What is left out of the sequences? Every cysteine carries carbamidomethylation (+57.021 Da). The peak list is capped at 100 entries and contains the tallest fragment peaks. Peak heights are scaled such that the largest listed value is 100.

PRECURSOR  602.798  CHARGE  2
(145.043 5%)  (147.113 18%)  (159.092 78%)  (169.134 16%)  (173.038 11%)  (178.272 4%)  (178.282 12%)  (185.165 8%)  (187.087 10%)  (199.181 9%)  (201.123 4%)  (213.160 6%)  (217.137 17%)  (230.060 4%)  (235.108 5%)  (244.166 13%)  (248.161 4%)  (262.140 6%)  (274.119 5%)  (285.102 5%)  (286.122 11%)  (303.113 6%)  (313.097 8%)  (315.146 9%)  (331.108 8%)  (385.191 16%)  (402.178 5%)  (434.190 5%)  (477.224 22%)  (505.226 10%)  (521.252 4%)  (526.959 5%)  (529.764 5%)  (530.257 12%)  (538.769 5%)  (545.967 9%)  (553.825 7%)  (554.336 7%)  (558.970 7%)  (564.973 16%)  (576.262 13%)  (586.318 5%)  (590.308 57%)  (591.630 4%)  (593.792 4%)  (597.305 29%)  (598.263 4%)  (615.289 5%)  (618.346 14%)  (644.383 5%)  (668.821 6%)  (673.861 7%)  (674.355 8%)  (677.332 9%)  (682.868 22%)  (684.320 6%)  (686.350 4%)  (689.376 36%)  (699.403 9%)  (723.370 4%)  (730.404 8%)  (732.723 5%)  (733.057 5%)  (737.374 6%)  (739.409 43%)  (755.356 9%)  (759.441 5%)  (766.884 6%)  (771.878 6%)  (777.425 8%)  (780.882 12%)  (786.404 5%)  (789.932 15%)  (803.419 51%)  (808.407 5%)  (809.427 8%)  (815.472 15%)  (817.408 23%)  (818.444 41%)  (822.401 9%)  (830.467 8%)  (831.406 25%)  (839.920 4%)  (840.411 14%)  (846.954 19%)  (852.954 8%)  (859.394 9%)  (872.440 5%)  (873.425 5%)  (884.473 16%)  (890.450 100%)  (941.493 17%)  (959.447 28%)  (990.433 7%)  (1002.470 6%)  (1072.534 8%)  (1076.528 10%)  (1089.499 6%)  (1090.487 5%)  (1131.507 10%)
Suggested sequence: GAWSNVLRGMGG, very high
Mods: none
Molecular formula: C51H81N17O15S
Intensity explained: 36%
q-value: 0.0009
Explained peaks: {"159.09": "Imm-W", "303.11": "y4-H2O", "315.15": "b3", "402.18": "b4", "477.22": "y5", "529.76": "y10-H2O 2+", "530.26": "y10-NH3 2+", "538.77": "y10 2+", "590.31": "y6", "593.79": "prec-H2O 2+", "598.26": "b6-NH3", "615.29": "b6", "689.38": "y7", "803.42": "y8", "872.44": "y9-H2O", "873.43": "y9-NH3", "884.47": "b8", "890.45": "y9", "941.49": "b9", "1072.53": "b10", "1076.53": "y10"}

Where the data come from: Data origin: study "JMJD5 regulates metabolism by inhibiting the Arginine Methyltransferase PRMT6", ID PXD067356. Organisms in this study: Homo sapiens and Mus musculus. The sample: genotype: JMJD5 catalytically dead mutant. Proteolysis: trypsin. For these measurements the instrument was Orbitrap Fusion Lumos and fragmentation was done by HCD.